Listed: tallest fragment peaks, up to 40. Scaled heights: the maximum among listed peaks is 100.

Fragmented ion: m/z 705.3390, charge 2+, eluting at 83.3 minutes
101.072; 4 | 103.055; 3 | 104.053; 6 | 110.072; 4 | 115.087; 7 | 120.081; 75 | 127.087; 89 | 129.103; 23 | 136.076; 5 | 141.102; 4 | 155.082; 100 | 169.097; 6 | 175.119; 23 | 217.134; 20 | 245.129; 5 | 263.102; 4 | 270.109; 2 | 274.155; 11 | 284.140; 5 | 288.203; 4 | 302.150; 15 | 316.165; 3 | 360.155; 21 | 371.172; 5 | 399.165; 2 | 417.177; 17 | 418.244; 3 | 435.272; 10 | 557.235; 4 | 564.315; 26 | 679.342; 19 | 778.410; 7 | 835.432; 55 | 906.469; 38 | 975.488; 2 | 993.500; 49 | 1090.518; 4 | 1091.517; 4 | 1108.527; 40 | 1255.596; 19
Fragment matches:
y1	175.119
y2	288.203
y3	435.272
y4	564.315
y5	679.342
y6	778.410
y7	835.432
y8	906.469
y9	993.500
y10	1108.527
y11	1255.596
b2	155.082
b3	302.150
b4	417.177
y3-NH3	418.244
y9-H2O	975.488
y10-H2O	1090.518
b3-H2O	284.140
b4-H2O	399.165
b6-H2O	557.235
a2	127.087
a3	274.155
PF-CO internal	217.134
PF internal	245.129
FD internal	263.102
PFD internal	360.155
imm(F)	120.081
y10-H2O isotope	1091.517
Potential peptides:
* GPFDSAGVDEFLR (99%)
Mods: none
Chemical formula: C63H92N16O21
Matched intensity: 90%
Backbone bonds with an ion: 11 of 12
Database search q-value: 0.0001
Precursor neutral mass: 1408.663 Da

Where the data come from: Digest: trypsin. Instrument | Q Exactive.